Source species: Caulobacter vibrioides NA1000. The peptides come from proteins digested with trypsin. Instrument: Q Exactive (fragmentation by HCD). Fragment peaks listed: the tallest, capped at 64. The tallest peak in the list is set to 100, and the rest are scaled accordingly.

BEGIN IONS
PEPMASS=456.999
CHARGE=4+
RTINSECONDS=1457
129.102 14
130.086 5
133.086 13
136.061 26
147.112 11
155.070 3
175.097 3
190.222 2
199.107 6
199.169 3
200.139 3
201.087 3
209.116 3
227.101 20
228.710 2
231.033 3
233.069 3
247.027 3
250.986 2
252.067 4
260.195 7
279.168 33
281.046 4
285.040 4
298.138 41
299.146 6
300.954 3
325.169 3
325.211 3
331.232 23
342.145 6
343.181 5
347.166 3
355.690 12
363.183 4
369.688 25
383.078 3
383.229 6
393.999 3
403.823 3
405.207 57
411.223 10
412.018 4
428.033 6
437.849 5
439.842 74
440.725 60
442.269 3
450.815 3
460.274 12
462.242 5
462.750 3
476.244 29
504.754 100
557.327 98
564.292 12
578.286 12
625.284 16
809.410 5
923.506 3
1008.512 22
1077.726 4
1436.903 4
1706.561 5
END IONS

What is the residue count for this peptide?
It has 17 residues.

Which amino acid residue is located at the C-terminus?
Lysine, written K.

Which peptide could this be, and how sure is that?
  MAREHLAAAGFLPEALK	99%

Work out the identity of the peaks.
129.10 = y1-H2O+, 130.09 = y1-NH3+, 147.11 = y1+, 199.11 = internal PE-CO, 201.09 = internal EA, 227.10 = internal PE, 260.20 = y2+, 279.17 = y5++, 298.14 = internal PEA, 331.23 = y3+, 369.69 = b6++, 405.21 = b7++, 411.22 = internal LPEA, 440.73 = b8++, 442.27 = y4-H2O+, 460.27 = y4+, 476.24 = b9++, 504.75 = b10++, 557.33 = y5+, 578.29 = b11++, 625.28 = b5+, 809.41 = b7+

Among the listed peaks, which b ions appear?
b5, b6, b7, b8, b9, b10 and b11.

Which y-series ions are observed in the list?
y1, y2, y3, y4 and y5.